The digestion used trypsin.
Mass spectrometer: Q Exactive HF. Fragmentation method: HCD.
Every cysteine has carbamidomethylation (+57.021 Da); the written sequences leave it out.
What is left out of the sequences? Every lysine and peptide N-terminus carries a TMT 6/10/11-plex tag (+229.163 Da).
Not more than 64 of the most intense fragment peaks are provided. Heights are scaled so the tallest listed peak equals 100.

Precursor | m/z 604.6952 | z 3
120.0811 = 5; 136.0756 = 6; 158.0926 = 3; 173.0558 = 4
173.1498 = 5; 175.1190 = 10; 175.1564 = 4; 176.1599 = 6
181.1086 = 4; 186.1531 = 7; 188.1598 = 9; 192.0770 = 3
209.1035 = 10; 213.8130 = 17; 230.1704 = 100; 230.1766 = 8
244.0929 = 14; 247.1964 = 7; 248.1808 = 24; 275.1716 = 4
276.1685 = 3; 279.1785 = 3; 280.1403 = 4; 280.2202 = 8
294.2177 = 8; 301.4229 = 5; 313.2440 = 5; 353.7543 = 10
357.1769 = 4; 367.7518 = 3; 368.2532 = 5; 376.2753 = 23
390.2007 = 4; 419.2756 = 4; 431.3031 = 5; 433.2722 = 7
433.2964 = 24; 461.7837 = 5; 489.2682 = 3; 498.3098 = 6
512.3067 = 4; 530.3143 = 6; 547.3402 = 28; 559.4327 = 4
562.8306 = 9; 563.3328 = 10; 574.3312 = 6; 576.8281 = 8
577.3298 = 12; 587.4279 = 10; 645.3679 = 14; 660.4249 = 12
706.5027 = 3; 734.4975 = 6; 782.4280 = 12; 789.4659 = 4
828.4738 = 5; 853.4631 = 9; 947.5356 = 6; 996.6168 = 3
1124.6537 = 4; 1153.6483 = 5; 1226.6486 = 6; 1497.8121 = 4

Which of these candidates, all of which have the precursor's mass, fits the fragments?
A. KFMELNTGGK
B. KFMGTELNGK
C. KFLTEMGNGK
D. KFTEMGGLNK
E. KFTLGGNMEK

Option B: KFMGTELNGK. The b and y ion matches total 8 for A, 14 for B, 7 for C, 8 for D and 6 for E.

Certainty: almost certain, 99%
Explained peaks:
| m/z | ion |
|---|---|
| 120.0811 | immonium F |
| 230.1704 | tag ion |
| 294.2177 | b1++ |
| 357.1769 | internal ELN |
| 367.7518 | b2++ |
| 376.2753 | y1 |
| 433.2722 | b3++ |
| 433.2964 | y2 |
| 461.7837 | b4++ |
| 512.3067 | b5++ |
| 530.3143 | y3-NH3 |
| 547.3402 | y3 |
| 559.4327 | a1 |
| 576.8281 | b6++ |
| 587.4279 | b1 |
| 660.4249 | y4 |
| 706.5027 | a2 |
| 734.4975 | b2 |
| 789.4659 | y5 |
| 947.5356 | y7 |